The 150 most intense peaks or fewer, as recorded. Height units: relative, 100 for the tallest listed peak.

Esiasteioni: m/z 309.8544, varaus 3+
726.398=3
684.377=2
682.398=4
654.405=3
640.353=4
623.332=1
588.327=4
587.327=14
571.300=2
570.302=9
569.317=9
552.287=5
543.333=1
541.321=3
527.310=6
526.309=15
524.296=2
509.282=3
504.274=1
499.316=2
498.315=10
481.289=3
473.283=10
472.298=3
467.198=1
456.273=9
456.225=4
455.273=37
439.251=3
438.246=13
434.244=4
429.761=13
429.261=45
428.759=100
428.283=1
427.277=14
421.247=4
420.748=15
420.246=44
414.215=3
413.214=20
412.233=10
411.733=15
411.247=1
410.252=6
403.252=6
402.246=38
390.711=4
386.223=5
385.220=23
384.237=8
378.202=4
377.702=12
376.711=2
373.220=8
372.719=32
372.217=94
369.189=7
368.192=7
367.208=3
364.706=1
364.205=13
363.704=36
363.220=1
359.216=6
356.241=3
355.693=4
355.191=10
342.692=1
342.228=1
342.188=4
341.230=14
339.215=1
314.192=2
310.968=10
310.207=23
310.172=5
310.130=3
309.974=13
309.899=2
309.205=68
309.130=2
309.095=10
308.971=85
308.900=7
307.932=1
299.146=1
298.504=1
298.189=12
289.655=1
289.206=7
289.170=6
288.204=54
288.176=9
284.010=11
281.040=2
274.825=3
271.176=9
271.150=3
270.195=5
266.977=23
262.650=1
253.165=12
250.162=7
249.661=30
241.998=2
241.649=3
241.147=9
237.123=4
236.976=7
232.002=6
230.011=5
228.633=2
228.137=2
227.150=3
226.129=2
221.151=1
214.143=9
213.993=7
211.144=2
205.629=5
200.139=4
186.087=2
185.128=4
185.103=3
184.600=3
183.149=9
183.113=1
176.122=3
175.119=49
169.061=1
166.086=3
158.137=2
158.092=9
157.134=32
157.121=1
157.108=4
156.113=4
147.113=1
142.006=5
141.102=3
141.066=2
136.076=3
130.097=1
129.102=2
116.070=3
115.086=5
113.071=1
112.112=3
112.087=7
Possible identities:
1) ALRNANLR [0.99]
Formula: C38H70N16O11 | Organism: Homo sapiens | Precursor neutral mass: 926.541 Da | Residues whose order the peaks leave open: none
Matched peaks:
ion	m/z
imm(R-NH3)	112.087
y_1-H2O	157.108
a_2	157.134
y_1-NH3	158.092
a_2 M+1	158.137
y_1	175.119
y_1 M+1	176.122
b_2	185.128
int. NA	186.087
b_4 2+	228.137
y_4-NH3 2+	228.633
int. RN	271.150
y_2-NH3	271.176
y_2	288.204
y_2 M+1	289.206
b_3	341.230
int. RNA	342.188
y_6-NH3 2+	363.704
y_6-NH3 2+ M+1	364.205
y_6-NH3 2+ M+2	364.706
y_6 2+	372.217
y_6 2+ M+1	372.719
y_6 2+ M+2	373.220
y_3-H2O	384.237
y_3-NH3	385.220
y_3-NH3 M+1	386.223
y_3	402.246
y_3 M+1	403.252
int. NANL	413.214
int. NANL M+1	414.215
y_7-NH3 2+	420.246
y_7-NH3 2+ M+1	420.748
y_7-NH3 2+ M+2	421.247
a_4	427.277
a_4 M+1	428.283
y_7 2+	428.759
y_7 2+ M+1	429.261
y_7 2+ M+2	429.761
b_4-NH3	438.246
b_4-NH3 M+1	439.251
b_4	455.273
b_4 M+1	456.273
y_4	473.283
a_5	498.315
a_5 M+1	499.316
b_5-NH3	509.282
b_5	526.309
b_5 M+1	527.310
y_5-NH3	570.302
y_5-NH3 M+1	571.300
y_5	587.327
y_5 M+1	588.327
b_6-NH3	623.332
b_6	640.353
y_6-NH3	726.398

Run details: Sample: Homo sapiens. Digestion: trypsin. Fragmentation | HCD.